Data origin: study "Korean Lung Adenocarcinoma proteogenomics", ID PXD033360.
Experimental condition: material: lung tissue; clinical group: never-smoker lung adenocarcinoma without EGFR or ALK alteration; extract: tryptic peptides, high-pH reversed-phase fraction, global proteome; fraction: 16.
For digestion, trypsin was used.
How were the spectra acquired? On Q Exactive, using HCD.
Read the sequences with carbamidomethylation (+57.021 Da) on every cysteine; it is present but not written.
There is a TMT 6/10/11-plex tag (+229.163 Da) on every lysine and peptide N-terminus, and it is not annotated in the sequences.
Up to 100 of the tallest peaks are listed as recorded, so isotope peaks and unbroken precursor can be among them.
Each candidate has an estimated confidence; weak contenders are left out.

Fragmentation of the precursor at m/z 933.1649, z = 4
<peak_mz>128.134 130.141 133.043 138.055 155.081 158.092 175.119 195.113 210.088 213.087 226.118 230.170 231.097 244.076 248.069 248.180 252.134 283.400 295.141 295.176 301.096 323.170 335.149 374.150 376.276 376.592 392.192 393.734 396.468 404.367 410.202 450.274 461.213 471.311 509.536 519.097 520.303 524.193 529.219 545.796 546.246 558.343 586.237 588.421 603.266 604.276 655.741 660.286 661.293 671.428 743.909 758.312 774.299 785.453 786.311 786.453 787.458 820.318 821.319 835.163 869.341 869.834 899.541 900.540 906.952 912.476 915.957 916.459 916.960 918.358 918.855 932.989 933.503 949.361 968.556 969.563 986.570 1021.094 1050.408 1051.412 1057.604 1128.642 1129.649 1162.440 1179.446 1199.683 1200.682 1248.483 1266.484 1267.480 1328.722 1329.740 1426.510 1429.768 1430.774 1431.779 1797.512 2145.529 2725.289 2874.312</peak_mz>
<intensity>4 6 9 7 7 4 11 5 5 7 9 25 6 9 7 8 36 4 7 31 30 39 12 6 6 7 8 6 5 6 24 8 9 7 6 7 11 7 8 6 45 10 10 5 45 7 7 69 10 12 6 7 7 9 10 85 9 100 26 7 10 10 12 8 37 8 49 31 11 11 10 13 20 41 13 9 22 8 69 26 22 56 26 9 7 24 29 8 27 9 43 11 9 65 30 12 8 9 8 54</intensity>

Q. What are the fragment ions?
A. y(7) at 820.318, b(5) at 786.453, y(6) at 660.286, y(9) at 1050.408, b(9) at 1128.642, y(4) at 546.246, y(5) at 603.266, b(11) at 1328.722, y(8) at 949.361, PPGA internal at 323.170, PPG internal at 252.134, b(10) isotope at 1200.682, y(11) at 1266.484, b(9) isotope at 1129.649, y(7) isotope at 821.319, y(9) isotope at 1051.412, intact tag at 230.170, PPGAS internal at 410.202, b(10) at 1199.683, b(8) at 1057.604, b(7) at 986.570, b(7)-H2O at 968.556, b(4) at 671.428, b(6) at 899.541, y(2) at 335.149, y(1) at 175.119, y(17)(2+) at 918.358, y(17)(2+) isotope at 918.855, b(3) at 558.343, y(6) isotope at 661.293, y(5)-NH3 at 586.237, PGA internal at 226.118, imm C(cam) at 133.043, b(7)-H2O isotope at 969.563, y(12) at 1426.510, b(5) isotope at 787.458, y(11) isotope at 1267.480, b(6) isotope at 900.540, y(4)-NH3 at 529.219, SC internal at 248.069, b(2) at 471.311, y(10) at 1179.446, PG internal at 155.081, ET-H2O internal at 213.087, ET internal at 231.097, reporter ion at 130.141, PP internal at 195.113, y(1)-NH3 at 158.092, reporter ion at 128.134

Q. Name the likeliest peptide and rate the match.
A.
1) LQSLDLSAAAEM[Oxidation]TCGTPPGASCSETECGGPNCR 0.90

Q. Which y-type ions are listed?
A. y1, y2, y4, y5, y6, y7, y8, y9, y10, y11, y12 and y17.

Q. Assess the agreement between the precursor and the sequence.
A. The m/z calculates to 933.1585, so the error is +6.9 ppm.